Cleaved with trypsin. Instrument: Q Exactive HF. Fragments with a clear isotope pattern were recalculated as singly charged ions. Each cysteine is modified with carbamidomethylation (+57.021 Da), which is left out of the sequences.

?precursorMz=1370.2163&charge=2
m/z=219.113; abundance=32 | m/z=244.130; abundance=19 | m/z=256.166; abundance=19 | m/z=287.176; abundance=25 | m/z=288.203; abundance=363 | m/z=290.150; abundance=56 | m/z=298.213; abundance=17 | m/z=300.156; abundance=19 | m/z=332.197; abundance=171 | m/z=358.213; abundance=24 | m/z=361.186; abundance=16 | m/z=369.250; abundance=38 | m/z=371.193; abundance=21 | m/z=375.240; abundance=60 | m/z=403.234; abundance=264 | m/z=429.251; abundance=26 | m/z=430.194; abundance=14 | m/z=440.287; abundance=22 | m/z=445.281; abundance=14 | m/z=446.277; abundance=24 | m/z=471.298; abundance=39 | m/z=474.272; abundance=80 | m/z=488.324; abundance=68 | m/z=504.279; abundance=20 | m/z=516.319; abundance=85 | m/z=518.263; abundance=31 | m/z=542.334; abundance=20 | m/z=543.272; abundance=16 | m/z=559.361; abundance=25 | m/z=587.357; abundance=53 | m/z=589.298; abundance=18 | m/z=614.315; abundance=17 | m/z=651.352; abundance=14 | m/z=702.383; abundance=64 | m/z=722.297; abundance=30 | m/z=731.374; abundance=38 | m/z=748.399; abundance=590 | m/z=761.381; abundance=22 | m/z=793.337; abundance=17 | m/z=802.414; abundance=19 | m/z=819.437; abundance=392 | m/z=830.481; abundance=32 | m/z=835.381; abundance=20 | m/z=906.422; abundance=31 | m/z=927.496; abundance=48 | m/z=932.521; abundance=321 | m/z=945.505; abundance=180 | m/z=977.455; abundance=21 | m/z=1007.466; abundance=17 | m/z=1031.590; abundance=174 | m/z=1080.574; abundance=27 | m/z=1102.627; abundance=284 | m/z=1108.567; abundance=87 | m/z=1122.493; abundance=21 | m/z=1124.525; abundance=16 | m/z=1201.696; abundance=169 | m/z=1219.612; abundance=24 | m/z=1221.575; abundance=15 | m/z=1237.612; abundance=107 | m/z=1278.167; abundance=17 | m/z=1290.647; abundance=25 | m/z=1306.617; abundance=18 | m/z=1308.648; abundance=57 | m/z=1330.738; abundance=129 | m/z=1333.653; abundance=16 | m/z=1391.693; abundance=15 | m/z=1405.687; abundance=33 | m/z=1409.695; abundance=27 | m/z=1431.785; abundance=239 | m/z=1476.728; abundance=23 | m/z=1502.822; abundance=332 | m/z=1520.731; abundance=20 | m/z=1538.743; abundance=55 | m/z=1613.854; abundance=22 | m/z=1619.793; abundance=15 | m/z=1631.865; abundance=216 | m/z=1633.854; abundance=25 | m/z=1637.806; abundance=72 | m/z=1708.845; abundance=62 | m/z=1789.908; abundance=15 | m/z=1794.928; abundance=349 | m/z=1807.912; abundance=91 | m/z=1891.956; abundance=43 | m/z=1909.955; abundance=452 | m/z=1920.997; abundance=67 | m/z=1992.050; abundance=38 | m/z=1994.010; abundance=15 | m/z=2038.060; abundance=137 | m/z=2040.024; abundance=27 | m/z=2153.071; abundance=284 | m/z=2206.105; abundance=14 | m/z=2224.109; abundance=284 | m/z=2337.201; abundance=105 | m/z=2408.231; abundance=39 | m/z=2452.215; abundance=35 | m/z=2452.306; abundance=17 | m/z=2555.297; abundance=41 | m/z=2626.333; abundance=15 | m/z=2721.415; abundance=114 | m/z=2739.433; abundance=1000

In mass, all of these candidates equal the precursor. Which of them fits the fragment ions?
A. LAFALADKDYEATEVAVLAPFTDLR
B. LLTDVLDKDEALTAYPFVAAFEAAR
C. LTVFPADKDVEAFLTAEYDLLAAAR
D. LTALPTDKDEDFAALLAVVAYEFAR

A, LAFALADKDYEATEVAVLAPFTDLR. b and y ions matched: 41 for A, 1 for B, 1 for C and 1 for D.

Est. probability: 0.99
Fragment annotation:
m/z 219.113: internal AF
m/z 244.130: internal DK
m/z 256.166: internal ALA
m/z 288.203: y2
m/z 290.150: internal AFA
m/z 300.156: internal LAD
m/z 332.197: b3
m/z 371.193: internal ALAD
m/z 375.240: a4
m/z 403.234: b4
m/z 429.251: internal LAPF
m/z 430.194: internal ADKD
m/z 488.324: a5
m/z 504.279: y4
m/z 516.319: b5
m/z 559.361: a6
m/z 587.357: b6
m/z 651.352: y5
m/z 702.383: b7
m/z 731.374: y6-NH3
m/z 748.399: y6
m/z 802.414: y7-NH3
m/z 819.437: y7
m/z 830.481: b8
m/z 927.496: b9-H2O
m/z 932.521: y8
m/z 945.505: b9
m/z 1031.590: y9
m/z 1080.574: a10
m/z 1102.627: y10
m/z 1108.567: b10
m/z 1201.696: y11
m/z 1237.612: b11
m/z 1278.167: y23^2
m/z 1290.647: b12-H2O
m/z 1308.648: b12
m/z 1330.738: y12
m/z 1391.693: b13-H2O
m/z 1409.695: b13
m/z 1431.785: y13
m/z 1502.822: y14
m/z 1520.731: b14-H2O
m/z 1538.743: b14
m/z 1613.854: y15-H2O
m/z 1619.793: b15-H2O
m/z 1631.865: y15
m/z 1637.806: b15
m/z 1708.845: b16
m/z 1789.908: b17-H2O
m/z 1794.928: y16
m/z 1807.912: b17
m/z 1891.956: y17-H2O
m/z 1909.955: y17
m/z 1920.997: b18
m/z 1992.050: b19
m/z 2038.060: y18
m/z 2153.071: y19
m/z 2206.105: y20-H2O
m/z 2224.109: y20
m/z 2337.201: b22
m/z 2408.231: y22
m/z 2452.215: b23
m/z 2555.297: y23
m/z 2626.333: y24
m/z 2739.433: p